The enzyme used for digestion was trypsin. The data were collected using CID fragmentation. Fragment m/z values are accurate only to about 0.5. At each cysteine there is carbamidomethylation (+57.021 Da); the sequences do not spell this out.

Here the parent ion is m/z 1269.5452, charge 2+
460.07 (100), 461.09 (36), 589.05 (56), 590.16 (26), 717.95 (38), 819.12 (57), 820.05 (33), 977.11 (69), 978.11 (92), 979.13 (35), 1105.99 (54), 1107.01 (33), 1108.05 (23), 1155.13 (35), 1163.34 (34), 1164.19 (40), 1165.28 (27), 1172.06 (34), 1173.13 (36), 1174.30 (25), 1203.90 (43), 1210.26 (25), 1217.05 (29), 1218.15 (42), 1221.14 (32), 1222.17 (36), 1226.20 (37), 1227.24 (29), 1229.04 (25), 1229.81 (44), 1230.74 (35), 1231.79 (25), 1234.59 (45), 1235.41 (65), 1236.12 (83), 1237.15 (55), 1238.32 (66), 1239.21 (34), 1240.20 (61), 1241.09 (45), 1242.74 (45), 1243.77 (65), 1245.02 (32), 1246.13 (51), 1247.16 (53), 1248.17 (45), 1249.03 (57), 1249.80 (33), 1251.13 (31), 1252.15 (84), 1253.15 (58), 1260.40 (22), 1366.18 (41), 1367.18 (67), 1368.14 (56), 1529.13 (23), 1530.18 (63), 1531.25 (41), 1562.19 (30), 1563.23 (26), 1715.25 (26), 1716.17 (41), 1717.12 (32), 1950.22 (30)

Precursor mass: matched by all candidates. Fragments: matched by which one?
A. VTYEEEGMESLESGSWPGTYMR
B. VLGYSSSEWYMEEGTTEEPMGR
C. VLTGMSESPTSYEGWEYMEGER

It's B: VLGYSSSEWYMEEGTTEEPMGR. How many b and y ions match? 1 for A, 13 for B and 6 for C.

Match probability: 99%
Peak identities: 460.07: y4 | 589.05: y5 | 717.95: y6 | 819.12: y7 | 977.11: y9 | 1235.41: y11 | 1366.18: y12 | 1529.13: y13 | 1715.25: y14 | 1163.34: y20^2+ | 1260.40: p-H2O^2+ | 461.09: y4 iso1 | 590.16: y5 iso1 | 820.05: y7 iso1